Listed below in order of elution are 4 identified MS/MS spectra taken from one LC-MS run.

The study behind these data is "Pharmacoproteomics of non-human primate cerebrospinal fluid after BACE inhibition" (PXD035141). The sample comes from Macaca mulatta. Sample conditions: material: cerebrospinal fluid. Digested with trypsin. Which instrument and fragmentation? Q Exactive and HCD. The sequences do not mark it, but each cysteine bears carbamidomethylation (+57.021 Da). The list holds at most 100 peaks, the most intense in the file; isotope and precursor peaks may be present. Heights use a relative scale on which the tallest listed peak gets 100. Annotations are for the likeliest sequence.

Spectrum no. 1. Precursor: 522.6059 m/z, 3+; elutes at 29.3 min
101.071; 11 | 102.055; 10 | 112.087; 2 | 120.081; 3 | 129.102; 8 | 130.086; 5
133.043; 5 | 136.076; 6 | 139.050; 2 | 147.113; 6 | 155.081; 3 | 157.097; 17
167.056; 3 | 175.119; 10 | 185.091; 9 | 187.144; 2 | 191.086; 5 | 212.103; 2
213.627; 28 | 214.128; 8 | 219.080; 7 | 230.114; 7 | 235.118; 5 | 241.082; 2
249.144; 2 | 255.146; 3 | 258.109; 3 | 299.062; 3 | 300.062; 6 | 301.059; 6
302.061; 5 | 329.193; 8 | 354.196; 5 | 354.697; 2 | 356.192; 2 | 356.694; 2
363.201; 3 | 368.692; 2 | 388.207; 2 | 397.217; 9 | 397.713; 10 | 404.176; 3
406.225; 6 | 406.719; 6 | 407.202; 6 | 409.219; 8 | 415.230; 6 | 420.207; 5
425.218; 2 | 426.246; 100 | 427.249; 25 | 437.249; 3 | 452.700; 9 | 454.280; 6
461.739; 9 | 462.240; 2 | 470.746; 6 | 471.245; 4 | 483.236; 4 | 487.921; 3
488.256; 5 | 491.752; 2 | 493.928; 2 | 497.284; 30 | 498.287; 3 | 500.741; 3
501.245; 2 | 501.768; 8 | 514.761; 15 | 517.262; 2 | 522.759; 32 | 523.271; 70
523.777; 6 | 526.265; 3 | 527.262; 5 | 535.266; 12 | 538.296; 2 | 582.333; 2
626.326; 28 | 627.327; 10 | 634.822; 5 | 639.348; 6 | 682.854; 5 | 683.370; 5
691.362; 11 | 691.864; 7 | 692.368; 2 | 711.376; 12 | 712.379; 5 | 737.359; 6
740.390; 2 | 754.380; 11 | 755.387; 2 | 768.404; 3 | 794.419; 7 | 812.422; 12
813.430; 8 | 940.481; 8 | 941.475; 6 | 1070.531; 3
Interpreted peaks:
y_1 +R 175.119
y_3 +GP 329.193
y_4 +P 426.246
y_4(2+) 213.627
y_5 +A 497.284
y_5(2+) 249.144
y_6 +E 626.326
y_7 +Q 754.380
y_11(2+) 634.822
y_12(2+) +L 691.362
b_2 +SP 185.091
b_4 +LR 454.280
b_5 +Q 582.333
b_6 +E 711.376
b_6(2+) 356.192
b_7 +T 812.422
b_7(2+) 406.719
b_8 +Q 940.481
b_8(2+) 470.746
b_9(2+) +E 535.266
y_2-17 255.146
y_4-17 409.219
y_7-17 737.359
y_7-18(2+) 368.692
y_12-17(2+) 682.854
b_4-17 437.249
b_7-18 794.419
b_7-18(2+) 397.713
b_8-18(2+) 461.739
b_9-18(2+) 526.265
a_2 157.097
int. PG 155.081
int. TQ-18 212.103
int. TQ 230.114
int. QE 258.109
Q immonium 101.071
E immonium 102.055
R-17 immonium 112.087
y_4(2+) 13C 214.128
y_4 13C 427.249
b_8-18(2+) 13C 462.240
b_8(2+) 13C 471.245
y_5 13C 498.287
y_6 13C 627.327
y_12(2+) 13C 691.864
y_12(2+) 13C2 692.368
b_6 13C 712.379
y_7 13C 755.387
b_7 13C 813.430
Call: SPLRQETQEAPGPR
ID confidence: very high
Lower-ranked matches: nothing close

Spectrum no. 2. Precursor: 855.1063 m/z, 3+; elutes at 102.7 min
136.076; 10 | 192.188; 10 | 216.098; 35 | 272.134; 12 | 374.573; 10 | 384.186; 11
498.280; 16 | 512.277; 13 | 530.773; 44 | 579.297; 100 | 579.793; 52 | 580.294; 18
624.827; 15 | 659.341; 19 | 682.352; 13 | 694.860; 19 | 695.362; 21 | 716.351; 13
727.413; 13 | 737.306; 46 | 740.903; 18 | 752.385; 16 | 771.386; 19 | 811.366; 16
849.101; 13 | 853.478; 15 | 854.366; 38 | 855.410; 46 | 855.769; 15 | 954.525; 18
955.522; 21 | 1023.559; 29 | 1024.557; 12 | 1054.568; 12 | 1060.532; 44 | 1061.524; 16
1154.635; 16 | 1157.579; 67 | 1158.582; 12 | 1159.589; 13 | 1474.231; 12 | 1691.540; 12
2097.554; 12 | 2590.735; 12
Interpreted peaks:
y_6 737.306
y_9 +PLL 1060.532
y_9(2+) 530.773
y_10 +P 1157.579
y_10(2+) 579.297
b_2 +RD 272.134
b_5 +HLH 659.341
b_6 +G 716.351
b_9 +PPL 1023.559
b_9(2+) 512.277
b_11(2+) +PQ 624.827
b_14(2+) +GTP 752.385
b_13-18(2+) 694.860
b_13-17(2+) 695.362
prec-18(3+) 849.101
int. PQGT 384.186
y_10(2+) 13C 579.793
y_10(2+) 13C2 580.294
b_9 13C 1024.557
y_10 13C 1158.582
y_10 13C2 1159.589
Call: RDHLHGPPLPQGTPPLLPMSCSR
ID confidence: high
Lower-ranked matches: nothing close

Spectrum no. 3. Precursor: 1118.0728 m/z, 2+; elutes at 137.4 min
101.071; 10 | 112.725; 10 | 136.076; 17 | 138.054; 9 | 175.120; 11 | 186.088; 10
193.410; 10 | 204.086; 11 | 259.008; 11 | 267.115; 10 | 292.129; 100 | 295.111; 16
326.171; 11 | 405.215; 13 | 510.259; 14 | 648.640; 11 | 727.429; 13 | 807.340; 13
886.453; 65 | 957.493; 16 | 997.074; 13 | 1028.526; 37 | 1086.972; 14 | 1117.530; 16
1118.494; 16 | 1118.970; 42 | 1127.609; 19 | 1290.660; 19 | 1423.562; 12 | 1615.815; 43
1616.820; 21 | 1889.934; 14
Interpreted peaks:
y_1 +R 175.120
y_8 886.453
y_9 +A 957.493
y_10 +A 1028.526
y_11 +V 1127.609
y_12 +Y 1290.660
y_15 +PEV 1615.815
b_2 +YQ 292.129
b_3 +I 405.215
int. PEV 326.171
Q immonium 101.071
Y immonium 136.076
y_15 13C 1616.820
Call: YQISQPEVYVAAPGESLEVR
ID confidence: high
Lower-ranked matches: nothing close

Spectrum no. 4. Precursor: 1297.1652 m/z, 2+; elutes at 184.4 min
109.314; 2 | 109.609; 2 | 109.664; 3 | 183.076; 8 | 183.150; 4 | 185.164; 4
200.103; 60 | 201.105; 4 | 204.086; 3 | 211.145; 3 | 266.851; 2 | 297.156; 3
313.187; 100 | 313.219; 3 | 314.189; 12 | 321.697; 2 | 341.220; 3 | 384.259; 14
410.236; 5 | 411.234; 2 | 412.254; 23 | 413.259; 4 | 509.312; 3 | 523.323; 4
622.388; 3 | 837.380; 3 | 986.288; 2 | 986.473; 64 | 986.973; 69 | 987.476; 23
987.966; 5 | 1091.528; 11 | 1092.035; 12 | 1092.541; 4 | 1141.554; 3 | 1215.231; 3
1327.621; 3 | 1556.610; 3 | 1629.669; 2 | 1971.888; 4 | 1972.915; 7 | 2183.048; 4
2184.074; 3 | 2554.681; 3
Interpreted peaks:
y_8 837.380
y_12 1327.621
y_18(2+) 986.473
y_20(2+) +PL 1091.528
b_2 +AQ 200.103
b_3 +L 313.187
b_4 +V 412.254
b_5 +P 509.312
b_6 +L 622.388
b_2-17 183.076
a_4 384.259
int. PL-28 183.150
int. PL 211.145
int. QLV 341.220
b_2 13C 201.105
b_3 13C 314.189
b_4 13C 413.259
y_18(2+) 13C 986.973
y_18(2+) 13C2 987.476
y_20(2+) 13C 1092.035
y_20(2+) 13C2 1092.541
Call: AQLVPLPPSTYVEFTISGTDCVAK
ID confidence: high
Lower-ranked matches: nothing close